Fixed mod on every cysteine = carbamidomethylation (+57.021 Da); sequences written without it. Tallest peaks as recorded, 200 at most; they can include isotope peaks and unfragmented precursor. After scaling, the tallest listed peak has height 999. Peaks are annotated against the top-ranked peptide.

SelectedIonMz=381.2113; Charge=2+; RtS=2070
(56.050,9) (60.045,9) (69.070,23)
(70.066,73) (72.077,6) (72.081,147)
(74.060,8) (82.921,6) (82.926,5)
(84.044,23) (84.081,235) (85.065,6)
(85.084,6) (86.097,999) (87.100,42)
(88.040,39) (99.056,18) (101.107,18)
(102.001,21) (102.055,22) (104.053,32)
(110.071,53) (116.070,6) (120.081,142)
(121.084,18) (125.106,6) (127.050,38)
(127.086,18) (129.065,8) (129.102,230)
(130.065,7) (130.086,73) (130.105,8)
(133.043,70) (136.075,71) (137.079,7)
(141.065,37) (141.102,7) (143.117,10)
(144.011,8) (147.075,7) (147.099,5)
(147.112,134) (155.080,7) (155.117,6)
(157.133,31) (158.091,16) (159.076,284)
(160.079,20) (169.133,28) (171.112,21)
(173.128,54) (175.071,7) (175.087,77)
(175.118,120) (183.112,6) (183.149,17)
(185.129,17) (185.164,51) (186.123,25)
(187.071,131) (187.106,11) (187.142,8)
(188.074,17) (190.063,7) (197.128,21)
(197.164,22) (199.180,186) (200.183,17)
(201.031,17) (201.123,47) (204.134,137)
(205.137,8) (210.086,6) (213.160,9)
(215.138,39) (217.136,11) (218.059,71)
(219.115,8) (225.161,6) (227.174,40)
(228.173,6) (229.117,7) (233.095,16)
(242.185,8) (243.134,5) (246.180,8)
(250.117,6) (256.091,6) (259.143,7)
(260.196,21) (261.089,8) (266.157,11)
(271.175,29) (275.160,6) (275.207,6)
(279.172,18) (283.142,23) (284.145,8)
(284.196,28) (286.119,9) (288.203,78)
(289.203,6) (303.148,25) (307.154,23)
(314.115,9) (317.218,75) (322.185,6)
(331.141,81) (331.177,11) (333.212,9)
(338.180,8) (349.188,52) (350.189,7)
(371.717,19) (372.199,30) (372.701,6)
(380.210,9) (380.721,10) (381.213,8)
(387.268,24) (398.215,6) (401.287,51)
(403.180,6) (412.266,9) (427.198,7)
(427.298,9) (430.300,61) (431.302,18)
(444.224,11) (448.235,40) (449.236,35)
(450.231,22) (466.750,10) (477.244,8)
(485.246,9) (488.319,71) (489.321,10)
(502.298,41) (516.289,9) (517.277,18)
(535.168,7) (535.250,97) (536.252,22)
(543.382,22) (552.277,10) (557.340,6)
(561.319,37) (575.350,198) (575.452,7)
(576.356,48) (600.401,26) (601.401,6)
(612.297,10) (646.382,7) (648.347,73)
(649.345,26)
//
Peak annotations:
60.045: imm(S)
86.097: imm(L/I)
87.100: imm(L/I) iso1
88.040: a1
158.091: y1-NH3
159.076: a2
160.079: a2 iso1
175.118: y1
187.071: b2
188.074: b2 iso1
256.091: b3-H2O
271.175: y2-NH3
279.172: y5-H2O++
288.203: y2
289.203: y2 iso1
381.213: precursor++
401.287: y3
488.319: y4
489.321: y4 iso1
557.340: y5-H2O
575.350: y5
576.356: y5 iso1
646.382: y6
What it could be:
1) DASSLIR | secure, 99%
PTMs: none | Precursor error: +0.2 ppm | Matched intensity: 36% | Cleavages seen: 6 of 6 | Measured neutral mass: 760.408 Da | Residues the ladder does not order: none
Likely interfering peptide: CGIIIGK, 2+, precursor 380.72. Ions: y1 147.112, y2 204.134, b2 218.059, y3 317.218, b3 331.141, y4 430.300, b4 444.224, y5 543.382

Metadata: The sample was prepared from Nasonia vitripennis. Protease: trypsin. Instrument for these spectra: Q Exactive HF.